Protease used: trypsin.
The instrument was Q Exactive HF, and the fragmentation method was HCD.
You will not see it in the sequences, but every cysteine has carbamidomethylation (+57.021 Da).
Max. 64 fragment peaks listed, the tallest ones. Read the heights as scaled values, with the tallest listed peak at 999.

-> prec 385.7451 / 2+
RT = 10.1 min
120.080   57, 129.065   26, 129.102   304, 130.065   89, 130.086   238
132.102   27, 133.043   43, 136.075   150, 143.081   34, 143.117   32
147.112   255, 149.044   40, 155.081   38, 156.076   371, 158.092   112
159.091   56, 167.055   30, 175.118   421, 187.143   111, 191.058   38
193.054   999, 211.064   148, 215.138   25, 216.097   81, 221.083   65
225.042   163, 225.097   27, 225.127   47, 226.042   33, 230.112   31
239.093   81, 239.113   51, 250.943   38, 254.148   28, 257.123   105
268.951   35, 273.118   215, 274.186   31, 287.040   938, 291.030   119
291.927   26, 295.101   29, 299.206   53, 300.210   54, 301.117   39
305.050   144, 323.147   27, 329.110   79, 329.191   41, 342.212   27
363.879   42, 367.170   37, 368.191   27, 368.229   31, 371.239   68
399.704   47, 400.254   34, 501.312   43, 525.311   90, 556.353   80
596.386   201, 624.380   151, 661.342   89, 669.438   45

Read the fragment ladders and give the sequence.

Neutral precursor mass: 769.476 Da, from m/z 385.7451 at charge 2+.

Series: y; read from: C-terminus; start: water plus a proton (19.018):
y1 147.112: +128.094 = K
y? 400.254: +253.142 = maybe P + R; order not shown
y? 556.353: +156.099 = R
y? 669.438: +113.085 = L/I
Remaining mass between the last y ion and MH+: 101.04 = T

The b ladder begins at 1.007 (a proton) and is read from the N-terminus:
b2 215.138: +214.131 = maybe L/I + T; order not shown
b3 371.239: +156.101 = R
b5 525.311: +154.072 = maybe G + P; order not shown
b6 624.380: +99.069 = V
Interval from the last b ion to the full peptide (MH+ less H2O): 128.09 = K

Combined: TLR[gap 154.072]VK. These steps give only the mass of each gap. L is written for L/I.

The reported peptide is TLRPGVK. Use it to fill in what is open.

154.072 = PG (calculated 154.074)
Whole peptide: calculated 769.481 Da, measured 769.476.

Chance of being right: 98%
Interpreted peaks: 129.102 is y1-18 | 130.086 is y1-17 | 147.112 is y1 | 187.143 is a2 | 215.138 is b2 | 371.239 is b3 | 400.254 is y4 | 525.311 is b5 | 556.353 is y5 | 596.386 is a6 | 624.380 is b6 | 669.438 is y6